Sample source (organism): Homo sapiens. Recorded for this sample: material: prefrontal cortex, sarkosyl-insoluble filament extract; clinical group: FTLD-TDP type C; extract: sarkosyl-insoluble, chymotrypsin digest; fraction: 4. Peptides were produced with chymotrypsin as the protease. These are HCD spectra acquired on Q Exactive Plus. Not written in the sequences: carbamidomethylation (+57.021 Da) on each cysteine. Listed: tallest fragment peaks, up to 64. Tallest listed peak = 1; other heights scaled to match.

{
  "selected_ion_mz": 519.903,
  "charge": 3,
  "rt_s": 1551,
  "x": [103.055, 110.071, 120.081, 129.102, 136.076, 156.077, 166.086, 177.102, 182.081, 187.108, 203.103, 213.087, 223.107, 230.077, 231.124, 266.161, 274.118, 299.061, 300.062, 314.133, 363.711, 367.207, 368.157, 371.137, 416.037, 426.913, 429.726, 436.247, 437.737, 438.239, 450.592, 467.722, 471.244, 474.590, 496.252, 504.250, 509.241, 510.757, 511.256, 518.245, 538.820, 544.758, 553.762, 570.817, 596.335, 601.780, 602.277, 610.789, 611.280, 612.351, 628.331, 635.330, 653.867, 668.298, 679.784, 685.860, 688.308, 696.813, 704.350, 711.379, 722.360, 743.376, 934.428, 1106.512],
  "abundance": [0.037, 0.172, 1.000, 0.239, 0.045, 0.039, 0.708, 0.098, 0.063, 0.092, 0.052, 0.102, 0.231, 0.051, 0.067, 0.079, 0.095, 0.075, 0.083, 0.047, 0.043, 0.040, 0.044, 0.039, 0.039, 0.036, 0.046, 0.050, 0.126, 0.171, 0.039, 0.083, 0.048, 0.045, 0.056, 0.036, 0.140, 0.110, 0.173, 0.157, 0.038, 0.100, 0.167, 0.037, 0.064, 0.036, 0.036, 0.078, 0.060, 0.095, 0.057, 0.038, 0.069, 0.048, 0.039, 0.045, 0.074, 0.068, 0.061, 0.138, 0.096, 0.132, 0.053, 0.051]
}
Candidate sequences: {"KHTGPNSPDTANDGF": "99%"}
Mods: none; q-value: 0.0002; Order not shown by the fragments: K1-H2, G4-N6, P8-D9
Ions assigned:
m/z 110.071: imm. H
m/z 120.081: imm. F
m/z 166.086: y1
m/z 213.087: int(PD)
m/z 223.107: y2
m/z 230.077: int(ND)
m/z 266.161: b2
m/z 314.133: int(PDT)
m/z 367.207: b3
m/z 467.722: b9++
m/z 504.250: b5-NH3
m/z 509.241: b10-H2O++
m/z 518.245: b10++
m/z 544.758: b11-H2O++
m/z 553.762: b11++
m/z 601.780: b12-H2O++
m/z 602.277: b12-NH3++
m/z 610.789: b12++
m/z 635.330: b6
m/z 668.298: b13++
m/z 688.308: b14-NH3++
m/z 696.813: b14++
m/z 704.350: b7-H2O
m/z 722.360: b7
m/z 934.428: b9
m/z 1106.512: b11